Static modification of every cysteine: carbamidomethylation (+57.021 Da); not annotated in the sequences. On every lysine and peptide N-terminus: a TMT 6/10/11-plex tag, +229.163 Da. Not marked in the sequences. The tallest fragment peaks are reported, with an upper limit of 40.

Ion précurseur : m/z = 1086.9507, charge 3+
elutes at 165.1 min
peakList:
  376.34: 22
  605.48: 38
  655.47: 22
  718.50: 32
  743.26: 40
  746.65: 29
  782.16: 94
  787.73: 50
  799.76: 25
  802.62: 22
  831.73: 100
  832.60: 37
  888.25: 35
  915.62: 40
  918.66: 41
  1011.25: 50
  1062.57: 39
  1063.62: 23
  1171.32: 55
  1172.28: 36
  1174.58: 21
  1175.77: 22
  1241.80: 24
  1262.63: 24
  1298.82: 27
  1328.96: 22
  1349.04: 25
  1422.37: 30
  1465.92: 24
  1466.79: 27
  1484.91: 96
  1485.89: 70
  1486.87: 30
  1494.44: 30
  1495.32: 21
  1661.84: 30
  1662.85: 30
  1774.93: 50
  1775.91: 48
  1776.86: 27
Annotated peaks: 376.34 (y1+), 605.48 (y3+), 655.47 (b4+), 718.50 (y4+), 743.26 (y11++), 746.65 (b11++), 782.16 (b12++), 799.76 (y12++), 802.62 (b5+), 831.73 (y5+ or b13++), 888.25 (b14++), 915.62 (b6+), 918.66 (y6+), 1062.57 (b7+), 1171.32 (b19++), 1262.63 (b9+), 1466.79 (y11-H2O+), 1484.91 (y11+), 1485.89 (y11+ 13C), 1661.84 (b13+), 1662.85 (b13+ 13C), 1774.93 (b14+), 1775.91 (b14+ 13C)
Peptide: NPTLFIFAENDAVIPLEQVSLLTQK
How sure: near certain, 99%
Could also be: none found
Modified residues: only the fixed ones; Chemical formula: C145[13C]8H246N32[15N]2O43; Error: -0.4 ppm; Share of listed intensity explained: 67%; Protein: Carboxymethylenebutenolidase homolog (CMBL, A0AAA9S4I6); Protein positions: 190-214; Organism: Bos taurus; Observed mass: 3257.830 Da; Stretches of unproven order: N1-L4, A8-E9, N10-D11, P15-V19, S20-L21, T23-Q24

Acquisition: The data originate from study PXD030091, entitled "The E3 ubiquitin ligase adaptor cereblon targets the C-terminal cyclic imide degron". Species in the dataset: Homo sapiens and Bos taurus. Experimental condition: material: eye lens; extract: tryptic peptides, high-pH reversed-phase fraction; fraction: 4. Protease used: trypsin. Which instrument and fragmentation? Orbitrap Fusion Lumos and CID. The fragment scans are low resolution (about ±0.5 m/z).